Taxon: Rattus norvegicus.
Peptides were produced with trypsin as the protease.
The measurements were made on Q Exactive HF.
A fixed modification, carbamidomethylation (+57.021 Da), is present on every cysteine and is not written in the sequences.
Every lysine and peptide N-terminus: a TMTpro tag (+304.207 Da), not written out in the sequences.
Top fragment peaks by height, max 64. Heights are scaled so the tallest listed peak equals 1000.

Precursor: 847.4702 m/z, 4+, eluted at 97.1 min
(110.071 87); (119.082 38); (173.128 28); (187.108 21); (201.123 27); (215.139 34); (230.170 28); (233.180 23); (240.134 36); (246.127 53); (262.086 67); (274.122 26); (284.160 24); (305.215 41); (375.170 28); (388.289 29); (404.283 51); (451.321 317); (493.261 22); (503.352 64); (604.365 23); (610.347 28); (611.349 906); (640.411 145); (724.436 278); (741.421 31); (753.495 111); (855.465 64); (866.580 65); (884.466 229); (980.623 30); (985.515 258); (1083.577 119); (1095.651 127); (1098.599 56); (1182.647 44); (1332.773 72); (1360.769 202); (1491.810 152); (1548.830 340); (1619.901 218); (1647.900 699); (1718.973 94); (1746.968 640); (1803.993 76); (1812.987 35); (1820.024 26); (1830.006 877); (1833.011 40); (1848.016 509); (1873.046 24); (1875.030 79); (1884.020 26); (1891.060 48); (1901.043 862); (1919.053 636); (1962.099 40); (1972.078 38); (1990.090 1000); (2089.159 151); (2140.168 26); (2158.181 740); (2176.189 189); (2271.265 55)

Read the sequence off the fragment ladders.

Neutral precursor mass: 3385.852 Da, from m/z 847.4702 at charge 4+.

We read the y series from the C-terminus, starting from water plus a proton (19.018):
y1 451.321: +432.303 = K(+304.21)
y2 611.349: +160.028 = C(+57.02)
y3 724.436: +113.087 = L/I
y4 884.466: +160.030 = C(+57.02)
y5 985.515: +101.049 = T
y6 1098.599: +113.084 = L/I
Taking the last y ion from MH+ leaves 2288.26 = residues not identified by this step

b ladder from the N-terminus, baseline proton = 1.007:
b1 404.283: +403.276 = V with the terminal +304.21
b2 503.352: +99.069 = V
b3 640.411: +137.059 = H
b4 753.495: +113.084 = L/I
b5 866.580: +113.085 = L/I
b6 980.623: +114.043 = N
b7 1095.651: +115.028 = D
b9 1360.769: +265.118 = perhaps H + Q (order unknown)
b10 1491.810: +131.041 = M
b11 1548.830: +57.020 = G
b12 1647.900: +99.070 = V
b13 1746.968: +99.068 = V
b14 1848.016: +101.048 = T
b15 1919.053: +71.037 = A
b16 1990.090: +71.037 = A
b17 2089.159: +99.069 = V
b18 2176.189: +87.030 = S

Given the precursor mass, the b ion at 2176.189 and the y ion at 1098.599 break bonds that are 113.08 apart: L/I

These singly charged ions give only part of the sequence: VVHLLND{265.118}MGVVTAAVSLLTCLCK. I and L are not distinguished.

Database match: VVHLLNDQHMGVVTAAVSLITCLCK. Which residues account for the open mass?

QH weighs 265.117, for the gap of 265.118.
Whole peptide: calculated 3385.853 Da, measured 3385.852.

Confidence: high, 99%
Marked peaks:
b16 1990.090
y2 611.349
b14-H2O 1830.006
b15-H2O 1901.043
b18-H2O 2158.181
b12 1647.900
b13 1746.968
b15 1919.053
b14 1848.016
b11 1548.830
y1 451.321
y3 724.436
y5 985.515
y4 884.466
a12 1619.901
b9 1360.769
b18 2176.189
b10 1491.810
b17 2089.159
b3 640.411
b7 1095.651
b4 753.495
a13 1718.973
immonium H 110.071
a9 1332.773
internal-TC 262.086
b5 866.580
b2 503.352
y6 1098.599
b19-H2O 2271.265
internal-CL-CO 246.127
b1 404.283
a15 1891.060
whole tag 305.215
a16 1962.099
b16-H2O 1972.078
internal-IT 215.139
b6 980.623
internal-VT-CO 173.128
internal-ITC 375.170
internal-VT 201.123
internal-CL 274.122
a14 1820.024
y5²⁺ 493.261
internal-VS 187.108